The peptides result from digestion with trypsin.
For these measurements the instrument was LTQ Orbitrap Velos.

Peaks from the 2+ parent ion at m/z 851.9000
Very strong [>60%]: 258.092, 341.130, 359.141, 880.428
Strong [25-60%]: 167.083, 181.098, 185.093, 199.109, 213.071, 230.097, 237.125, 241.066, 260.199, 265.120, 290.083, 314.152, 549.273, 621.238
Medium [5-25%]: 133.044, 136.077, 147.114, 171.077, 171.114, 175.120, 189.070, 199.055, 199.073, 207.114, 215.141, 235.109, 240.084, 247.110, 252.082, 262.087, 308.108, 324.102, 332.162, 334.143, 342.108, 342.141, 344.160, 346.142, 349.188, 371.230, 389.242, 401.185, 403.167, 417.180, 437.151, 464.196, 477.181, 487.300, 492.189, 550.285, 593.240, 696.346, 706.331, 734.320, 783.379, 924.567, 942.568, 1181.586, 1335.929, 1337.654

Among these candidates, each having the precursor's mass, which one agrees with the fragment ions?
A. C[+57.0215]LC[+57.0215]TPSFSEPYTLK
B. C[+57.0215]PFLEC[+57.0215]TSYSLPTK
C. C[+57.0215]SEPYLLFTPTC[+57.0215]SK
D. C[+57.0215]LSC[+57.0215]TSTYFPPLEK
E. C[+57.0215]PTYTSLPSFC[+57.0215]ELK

Best fit: E

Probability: 0.99
Ion assignments: 147.114 = y1, 260.199 = y2, 389.242 = y3, 549.273 = y4, 696.346 = y5, 783.379 = y6, 880.428 = y7, 1181.586 = y10, 258.092 = b2, 359.141 = b3, 371.230 = y3-H2O, 240.084 = b2-H2O, 341.130 = b3-H2O, 133.044 = a1, 230.097 = a2, 314.152 = internal PSF-H2O, 332.162 = internal PSF, 403.167 = internal C[+57.0215]EL, 437.151 = internal FC[+57.0215]E, 621.238 = internal PSFC[+57.0215]E, 734.320 = internal PSFC[+57.0215]EL, 136.077 = imm(Y)